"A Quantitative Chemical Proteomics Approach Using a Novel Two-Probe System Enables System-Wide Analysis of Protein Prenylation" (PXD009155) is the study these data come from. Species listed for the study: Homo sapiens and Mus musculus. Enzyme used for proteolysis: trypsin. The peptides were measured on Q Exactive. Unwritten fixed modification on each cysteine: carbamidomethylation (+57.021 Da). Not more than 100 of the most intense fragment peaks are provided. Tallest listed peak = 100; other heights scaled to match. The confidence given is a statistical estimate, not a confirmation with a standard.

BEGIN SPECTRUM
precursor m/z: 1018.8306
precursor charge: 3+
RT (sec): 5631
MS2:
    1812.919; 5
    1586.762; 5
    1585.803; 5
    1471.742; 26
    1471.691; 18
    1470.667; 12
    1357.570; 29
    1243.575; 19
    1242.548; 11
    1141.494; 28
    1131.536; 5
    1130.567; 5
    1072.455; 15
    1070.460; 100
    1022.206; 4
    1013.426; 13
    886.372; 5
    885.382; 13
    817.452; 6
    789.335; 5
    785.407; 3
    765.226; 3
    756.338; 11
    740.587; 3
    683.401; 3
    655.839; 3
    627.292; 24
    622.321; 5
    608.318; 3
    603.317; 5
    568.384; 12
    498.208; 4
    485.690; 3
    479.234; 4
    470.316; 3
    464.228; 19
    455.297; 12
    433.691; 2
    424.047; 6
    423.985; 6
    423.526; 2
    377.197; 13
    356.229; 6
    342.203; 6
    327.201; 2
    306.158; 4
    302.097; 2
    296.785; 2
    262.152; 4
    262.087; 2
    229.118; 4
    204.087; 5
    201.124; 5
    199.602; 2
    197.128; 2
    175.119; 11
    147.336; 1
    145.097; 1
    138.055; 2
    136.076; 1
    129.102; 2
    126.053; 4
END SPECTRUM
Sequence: KQVVIDGETCLLDILDTAGQEEYSAMR (secure)
Elemental formula: C129H212N34O47S2
Calculated monoisotopic mass: 3053.4686 Da
Precursor mass error: +0.5 ppm
Explained intensity: 71%
Bonds covered: 20 of 26
Precursor neutral mass: 3053.470 Da
Order taken from the database: K1-V3, G7-C10, L12-D13
Assignments: y9 at 1070.460; y12 at 1357.570; y10 at 1141.494; b13 at 1471.742; y5 at 627.292; y4 at 464.228; y3 at 377.197; y7 at 885.382; y8 at 1013.426; y13 at 1470.667; b4 at 455.297; b5 at 568.384; y11 at 1242.548; y1 at 175.119; y6 at 756.338; b6(2+) at 342.203; b3 at 356.229; b10 at 1130.567; b16 at 1812.919; b11(2+) at 622.321; internal-ID-CO at 201.124; y2 at 306.158; y8-H2O(2+) at 498.208; internal-ID at 229.118; b6 at 683.401; internal-DGE at 302.097; internal-QVV at 327.201; internal-TC at 262.087; imm(Y) at 136.076